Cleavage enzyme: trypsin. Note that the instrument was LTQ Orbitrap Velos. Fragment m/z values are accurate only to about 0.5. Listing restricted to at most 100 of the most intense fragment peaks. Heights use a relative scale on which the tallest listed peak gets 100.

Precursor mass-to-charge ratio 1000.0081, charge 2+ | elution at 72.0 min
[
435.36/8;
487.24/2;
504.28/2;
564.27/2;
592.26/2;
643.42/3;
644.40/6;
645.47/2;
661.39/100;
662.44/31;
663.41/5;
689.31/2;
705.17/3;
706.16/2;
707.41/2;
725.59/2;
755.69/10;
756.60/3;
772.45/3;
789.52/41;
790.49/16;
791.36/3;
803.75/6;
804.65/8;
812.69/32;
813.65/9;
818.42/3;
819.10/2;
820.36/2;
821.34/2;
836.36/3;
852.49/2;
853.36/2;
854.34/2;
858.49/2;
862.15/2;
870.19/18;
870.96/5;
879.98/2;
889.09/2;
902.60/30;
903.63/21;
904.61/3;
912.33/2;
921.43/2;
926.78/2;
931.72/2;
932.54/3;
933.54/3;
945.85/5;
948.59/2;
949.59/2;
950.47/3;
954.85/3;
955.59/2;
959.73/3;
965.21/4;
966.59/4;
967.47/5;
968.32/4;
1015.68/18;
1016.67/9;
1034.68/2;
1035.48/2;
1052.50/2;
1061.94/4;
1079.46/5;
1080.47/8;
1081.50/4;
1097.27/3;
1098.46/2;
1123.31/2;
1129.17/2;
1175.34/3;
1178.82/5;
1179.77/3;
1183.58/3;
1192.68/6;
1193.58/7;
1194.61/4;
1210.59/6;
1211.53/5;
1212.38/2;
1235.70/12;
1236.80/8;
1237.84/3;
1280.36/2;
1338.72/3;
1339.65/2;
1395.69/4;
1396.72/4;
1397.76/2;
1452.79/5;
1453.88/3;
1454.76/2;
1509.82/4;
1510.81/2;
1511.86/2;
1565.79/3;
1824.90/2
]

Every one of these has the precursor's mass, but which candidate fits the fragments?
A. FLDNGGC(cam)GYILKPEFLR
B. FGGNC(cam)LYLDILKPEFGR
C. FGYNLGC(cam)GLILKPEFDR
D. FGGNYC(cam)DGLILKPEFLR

A, peptide FLDNGGC(cam)GYILKPEFLR. Looking at matched b and y ions, we get 20 for A, 4 for B, 6 for C and 14 for D.

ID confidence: 99%
Fragment annotation: y5+ = 661.39, y6+ = 789.52, y14++ = 812.69, y5+ isotope = 662.44, y7+ = 902.60, y7+ isotope = 903.63, y15++ = 870.19, y8+ = 1015.68, y6+ isotope = 790.49, y10+ = 1235.70, y13++ = 755.69, y8+ isotope = 1016.67, y3+ = 435.36, b10-NH3+ = 1080.47, y10+ isotope = 1236.80, b11-NH3+ = 1193.58, y5-NH3+ = 644.40, b11+ = 1210.59, b11-H2O+ = 1192.68, y9+ = 1178.82, b11+ isotope = 1211.53, b9-NH3+ = 967.47, b10-H2O+ = 1079.46, y12+ = 1452.79, y13+ = 1509.82, b10-NH3+ isotope = 1081.50, b11-NH3+ isotope = 1194.61, y12+ isotope = 1453.88, b12+ = 1338.72, y9+ isotope = 1179.77, y5-H2O+ = 643.42, y6-NH3+ = 772.45, y13+ isotope = 1510.81, b8+ = 821.34, b12+ isotope = 1339.65, b16+ = 1824.90, y5-NH3+ isotope = 645.47